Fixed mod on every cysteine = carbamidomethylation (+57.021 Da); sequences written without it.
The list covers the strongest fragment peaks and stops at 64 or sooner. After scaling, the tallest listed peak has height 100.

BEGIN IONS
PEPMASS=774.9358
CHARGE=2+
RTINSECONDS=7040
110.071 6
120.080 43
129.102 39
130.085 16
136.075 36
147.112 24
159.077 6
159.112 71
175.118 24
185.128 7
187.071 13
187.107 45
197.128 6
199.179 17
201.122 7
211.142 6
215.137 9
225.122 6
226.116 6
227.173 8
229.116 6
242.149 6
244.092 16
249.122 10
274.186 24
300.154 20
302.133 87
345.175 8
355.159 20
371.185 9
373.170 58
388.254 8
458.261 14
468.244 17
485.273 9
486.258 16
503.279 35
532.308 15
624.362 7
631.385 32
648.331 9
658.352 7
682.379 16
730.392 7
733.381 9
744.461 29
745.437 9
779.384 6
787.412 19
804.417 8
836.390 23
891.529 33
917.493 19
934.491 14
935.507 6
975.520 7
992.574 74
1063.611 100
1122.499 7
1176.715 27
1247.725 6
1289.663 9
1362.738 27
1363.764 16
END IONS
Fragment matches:
imm. F: 120.080
y1-H2O: 129.102
y1-NH3: 130.085
y1: 147.112
internal-DA-CO: 159.077
a2: 159.112
internal-AL: 185.128
internal-DA: 187.071
b2: 187.107
internal-QI: 242.149
internal-DQ: 244.092
internal-TF: 249.122
internal-DAL: 300.154
b3: 302.133
a4: 345.175
b4-H2O: 355.159
b4: 373.170
y3: 388.254
a5: 458.261
b5-H2O: 468.244
y4-H2O: 485.273
b5: 486.258
y4: 503.279
y9^2: 532.308
y11^2: 624.362
y5: 631.385
y6: 744.461
y7: 891.529
y8: 992.574
y9: 1063.611
y10: 1176.715
y11: 1247.725
b12: 1289.663
y12: 1362.738
Top candidate: SVDALATFIKDQIK - 0.99
Modified residues: none | Formula: C70H117N17O22 | Mass error: +0.7 ppm | From protein: Thioredoxin domain-containing protein (MEDL_37520, A0A8S3T177) | Taxon: Mytilus edulis | Precursor neutral mass: 1547.857 Da | Residues whose order the peaks leave open: S1-V2

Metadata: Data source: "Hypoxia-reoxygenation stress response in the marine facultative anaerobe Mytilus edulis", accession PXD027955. Sample source (organism): Mytilus edulis. Recorded for this sample: material: digestive gland mitochondria; extract: phosphoprotein enrichment; treatment: hypoxia-reoxygenation (10 min anoxia, 15 min reoxygenation). The digest was prepared with trypsin. The data come from Q Exactive.